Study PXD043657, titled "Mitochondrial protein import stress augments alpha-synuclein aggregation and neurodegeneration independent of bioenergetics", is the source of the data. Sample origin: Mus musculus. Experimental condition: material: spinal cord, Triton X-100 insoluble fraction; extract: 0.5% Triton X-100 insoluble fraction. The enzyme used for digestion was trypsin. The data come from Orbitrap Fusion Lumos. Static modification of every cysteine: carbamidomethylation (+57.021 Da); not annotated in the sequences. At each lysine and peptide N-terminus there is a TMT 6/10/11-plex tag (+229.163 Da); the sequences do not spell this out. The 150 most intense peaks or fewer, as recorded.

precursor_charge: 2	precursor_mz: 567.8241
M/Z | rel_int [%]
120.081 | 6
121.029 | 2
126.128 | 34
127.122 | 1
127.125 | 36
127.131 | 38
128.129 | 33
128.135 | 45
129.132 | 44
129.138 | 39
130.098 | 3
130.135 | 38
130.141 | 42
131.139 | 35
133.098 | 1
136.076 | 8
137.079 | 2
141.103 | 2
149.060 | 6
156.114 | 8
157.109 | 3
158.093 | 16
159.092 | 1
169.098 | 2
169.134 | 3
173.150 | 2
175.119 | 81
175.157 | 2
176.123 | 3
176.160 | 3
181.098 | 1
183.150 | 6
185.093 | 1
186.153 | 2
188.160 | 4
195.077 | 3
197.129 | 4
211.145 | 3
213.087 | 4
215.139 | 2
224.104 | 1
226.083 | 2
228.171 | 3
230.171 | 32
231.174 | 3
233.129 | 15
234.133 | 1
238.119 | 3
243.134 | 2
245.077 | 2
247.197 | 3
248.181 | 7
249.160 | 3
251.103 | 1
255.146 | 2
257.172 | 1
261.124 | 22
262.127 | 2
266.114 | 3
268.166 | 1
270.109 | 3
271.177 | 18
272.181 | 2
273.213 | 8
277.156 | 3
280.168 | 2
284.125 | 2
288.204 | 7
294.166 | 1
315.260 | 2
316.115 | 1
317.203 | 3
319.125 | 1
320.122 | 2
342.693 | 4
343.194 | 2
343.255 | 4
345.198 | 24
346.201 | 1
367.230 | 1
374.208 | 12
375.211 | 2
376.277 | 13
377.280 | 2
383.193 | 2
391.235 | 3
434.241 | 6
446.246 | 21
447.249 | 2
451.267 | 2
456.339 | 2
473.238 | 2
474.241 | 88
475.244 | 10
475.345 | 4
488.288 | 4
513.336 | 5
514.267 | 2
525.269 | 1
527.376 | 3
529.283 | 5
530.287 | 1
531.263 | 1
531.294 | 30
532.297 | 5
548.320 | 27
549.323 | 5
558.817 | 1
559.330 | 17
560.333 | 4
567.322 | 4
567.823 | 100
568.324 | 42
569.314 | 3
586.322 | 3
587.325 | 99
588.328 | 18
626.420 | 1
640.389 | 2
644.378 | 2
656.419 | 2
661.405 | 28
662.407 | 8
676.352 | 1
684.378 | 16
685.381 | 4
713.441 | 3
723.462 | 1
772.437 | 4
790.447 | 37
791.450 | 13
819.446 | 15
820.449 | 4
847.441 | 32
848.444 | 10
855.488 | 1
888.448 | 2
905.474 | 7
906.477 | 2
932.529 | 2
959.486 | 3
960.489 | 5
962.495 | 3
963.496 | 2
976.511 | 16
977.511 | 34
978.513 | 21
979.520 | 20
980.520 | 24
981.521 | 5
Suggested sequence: DEIPYLR (leaning, 65%); alternatively DELPYLR (doubtful, 30%)
Mass alone cannot separate the I and L versions.
Measured neutral mass: 1133.634 Da
Fragment annotation for the first candidate:
| m/z | ion |
|---|---|
| 126.128 | reporter |
| 127.122 | reporter |
| 127.125 | reporter |
| 127.131 | reporter |
| 128.129 | reporter |
| 128.135 | reporter |
| 129.132 | reporter |
| 129.138 | reporter |
| 130.135 | reporter |
| 130.141 | reporter |
| 131.139 | reporter |
| 136.076 | immonium Y |
| 137.079 | immonium Y isotope |
| 157.109 | y1-18 |
| 158.093 | y1-17 |
| 175.119 | y1 |
| 176.123 | y1 isotope |
| 183.150 | int(IP-28) |
| 211.145 | int(IP) |
| 215.139 | int(EI-28) |
| 230.171 | intact tag |
| 231.174 | intact tag isotope |
| 233.129 | int(PY-28) |
| 234.133 | int(PY-28) isotope |
| 243.134 | int(EI) |
| 249.160 | int(YL-28) |
| 261.124 | int(PY) |
| 262.127 | int(PY) isotope |
| 271.177 | y2-17 |
| 272.181 | y2-17 isotope |
| 277.156 | int(YL) |
| 288.204 | y2 |
| 317.203 | a1 |
| 345.198 | b1 |
| 346.201 | b1 isotope |
| 374.208 | int(IPY) |
| 375.211 | int(IPY) isotope |
| 434.241 | y3-17 |
| 446.246 | a2 |
| 447.249 | a2 isotope |
| 451.267 | y3 |
| 474.241 | b2 |
| 475.244 | b2 isotope |
| 531.294 | y4-17 |
| 532.297 | y4-17 isotope |
| 548.320 | y4 |
| 549.323 | y4 isotope |
| 558.817 | precursor-18^2 |
| 559.330 | a3 |
| 560.333 | a3 isotope |
| 567.823 | precursor^2 |
| 568.324 | precursor^2 isotope |
| 587.325 | b3 |
| 588.328 | b3 isotope |
| 644.378 | y5-17 |
| 661.405 | y5 |
| 662.407 | y5 isotope |
| 684.378 | b4 |
| 685.381 | b4 isotope |
| 772.437 | y6-18 |
| 790.447 | y6 |
| 791.450 | y6 isotope |
| 819.446 | a5 |
| 820.449 | a5 isotope |
| 847.441 | b5 |
| 848.444 | b5 isotope |